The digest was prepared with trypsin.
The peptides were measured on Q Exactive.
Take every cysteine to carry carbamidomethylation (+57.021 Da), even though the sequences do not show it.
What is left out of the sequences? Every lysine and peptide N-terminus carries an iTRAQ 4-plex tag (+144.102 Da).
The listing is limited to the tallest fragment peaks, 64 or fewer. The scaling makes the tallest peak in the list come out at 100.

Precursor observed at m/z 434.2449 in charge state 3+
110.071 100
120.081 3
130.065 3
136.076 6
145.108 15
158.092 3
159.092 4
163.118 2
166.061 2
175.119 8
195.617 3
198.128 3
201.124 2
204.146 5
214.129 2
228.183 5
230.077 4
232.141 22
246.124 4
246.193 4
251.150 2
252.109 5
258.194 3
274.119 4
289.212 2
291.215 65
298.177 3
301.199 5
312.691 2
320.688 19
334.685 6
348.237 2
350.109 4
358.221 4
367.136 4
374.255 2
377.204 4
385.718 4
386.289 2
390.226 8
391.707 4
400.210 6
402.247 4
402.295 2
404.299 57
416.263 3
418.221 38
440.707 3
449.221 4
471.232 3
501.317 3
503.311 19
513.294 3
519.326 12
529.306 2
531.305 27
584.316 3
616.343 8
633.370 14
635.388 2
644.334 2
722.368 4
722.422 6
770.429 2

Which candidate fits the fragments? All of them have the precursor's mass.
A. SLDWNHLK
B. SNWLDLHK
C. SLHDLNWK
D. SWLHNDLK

Answer D: SWLHNDLK. b and y ions matched: 4 for A, 2 for B, 2 for C and 12 for D.

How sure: 0.99
Fragment annotation: immonium H (110.071), cleaved tag (145.108), immonium W (159.092), a1 (204.146), internal-ND (230.077), b1 (232.141), internal-LH (251.150), internal-HN (252.109), y1 (291.215), b4²⁺ (334.685), internal-HND (367.136), y5-NH3²⁺ (377.204), y5²⁺ (385.718), y2-H2O (386.289), a2 (390.226), b5²⁺ (391.707), b2-H2O (400.210), y2 (404.299), b2 (418.221), b6-NH3²⁺ (440.707), b6²⁺ (449.221), y3-H2O (501.317), a3 (503.311), b3-H2O (513.294), y3 (519.326), b3 (531.305), y4-NH3 (616.343), y4 (633.370), y5 (770.429)